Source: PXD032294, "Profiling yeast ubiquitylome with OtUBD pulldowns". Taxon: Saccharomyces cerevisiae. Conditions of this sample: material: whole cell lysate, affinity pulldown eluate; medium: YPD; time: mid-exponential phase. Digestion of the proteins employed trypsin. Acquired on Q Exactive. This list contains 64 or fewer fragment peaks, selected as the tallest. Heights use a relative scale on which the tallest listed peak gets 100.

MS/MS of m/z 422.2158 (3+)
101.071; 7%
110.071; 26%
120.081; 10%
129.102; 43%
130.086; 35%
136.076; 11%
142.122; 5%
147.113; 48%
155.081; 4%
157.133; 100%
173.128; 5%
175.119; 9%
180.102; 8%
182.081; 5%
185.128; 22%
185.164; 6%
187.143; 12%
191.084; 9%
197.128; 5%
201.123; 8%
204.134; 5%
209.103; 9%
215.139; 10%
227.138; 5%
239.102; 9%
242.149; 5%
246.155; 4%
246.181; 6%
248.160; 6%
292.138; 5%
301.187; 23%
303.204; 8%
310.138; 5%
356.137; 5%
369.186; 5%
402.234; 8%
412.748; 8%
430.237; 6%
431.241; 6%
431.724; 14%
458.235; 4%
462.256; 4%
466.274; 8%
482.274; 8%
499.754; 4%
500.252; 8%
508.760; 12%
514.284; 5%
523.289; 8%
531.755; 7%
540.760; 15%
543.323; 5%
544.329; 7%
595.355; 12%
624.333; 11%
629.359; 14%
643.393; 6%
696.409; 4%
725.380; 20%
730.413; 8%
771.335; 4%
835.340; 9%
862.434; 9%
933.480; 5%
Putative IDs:
  AIM[+15.9949]AHTTGYGVK | confident
Theoretical neutral mass: 1263.6282 Da | Mass error: -2.0 ppm | Matched intensity: 58% | Bond coverage: 9 of 11 | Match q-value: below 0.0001 | From protein: eIF-2-alpha kinase activator GCN1 (GCN1, P33892) | Protein positions: 1435-1446 | Taxon: Saccharomyces cerevisiae | Order not shown by the fragments: A1-I2, G8-Y9
Peak annotations: 157.133 = a2+; 147.113 = y1+; 129.102 = y1-H2O+; 130.086 = y1-NH3+; 110.071 = H immonium; 185.128 = b2+; 725.380 = y7+; 540.760 = y10++; 431.724 = y8++; 508.760 = y10-CH4SO++; 136.076 = Y immonium; 624.333 = y6+; 862.434 = y8+; 209.103 = int AH; 523.289 = y5+; 303.204 = y3+; 531.755 = y10-H2O++; 246.181 = y2+; 933.480 = y9+; 356.137 = int M[+15.9949]AH; 458.235 = y9-H2O++